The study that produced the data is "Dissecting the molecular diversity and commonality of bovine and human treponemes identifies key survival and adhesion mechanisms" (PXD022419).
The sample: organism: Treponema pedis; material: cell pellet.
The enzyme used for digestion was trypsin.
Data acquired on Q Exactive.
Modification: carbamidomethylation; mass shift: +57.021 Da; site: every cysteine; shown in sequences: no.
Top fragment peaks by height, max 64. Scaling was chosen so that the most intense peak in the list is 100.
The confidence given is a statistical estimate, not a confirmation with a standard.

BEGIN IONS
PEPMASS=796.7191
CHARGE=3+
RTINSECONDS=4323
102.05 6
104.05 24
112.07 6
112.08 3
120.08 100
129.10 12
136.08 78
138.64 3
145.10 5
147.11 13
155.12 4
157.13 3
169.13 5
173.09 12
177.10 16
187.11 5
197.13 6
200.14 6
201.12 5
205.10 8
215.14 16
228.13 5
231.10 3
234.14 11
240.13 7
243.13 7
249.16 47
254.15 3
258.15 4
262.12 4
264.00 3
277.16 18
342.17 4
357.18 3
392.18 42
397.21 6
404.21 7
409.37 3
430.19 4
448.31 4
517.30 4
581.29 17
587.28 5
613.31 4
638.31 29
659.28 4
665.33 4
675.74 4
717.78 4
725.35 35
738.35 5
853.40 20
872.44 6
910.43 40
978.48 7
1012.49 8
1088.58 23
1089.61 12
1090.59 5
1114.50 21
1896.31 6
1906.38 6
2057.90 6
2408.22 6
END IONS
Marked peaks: 102.05: imm. E, 104.05: imm. M, 120.08: imm. F, 129.10: y1-H2O, 136.08: imm. Y, 147.11: y1, 177.10: int GF-CO, 201.12: int SL, 205.10: int GF, 215.14: a2, 228.13: int GLG, 234.14: y2, 240.13: int SGL-H2O, 243.13: b2, 258.15: int SGL, 262.12: int GFG, 357.18: int GDIA, 397.21: y3, 581.29: y5, 638.31: y6, 725.35: y7, 853.40: y9, 872.44: b9, 910.43: y10, 1012.49: b11-H2O, 1114.50: y12
Matches: {"LESSGLGDIASLMGFGGASGPSYSK": "90%"}
Modifications: none
Chemical formula: C103H162N26O37S
Calculated monoisotopic mass: 2387.1315 Da
Precursor error: +1.7 ppm
Matched intensity: 62%
Backbone bonds with an ion: 11 of 24
From protein: Lipopolysaccharide biosynthesis protein (TPE_1068, S6A8C0)
Residues the ladder does not order: L1-E2, S3-I9, A10-M13, G14-F15, G17-A18, P21-S22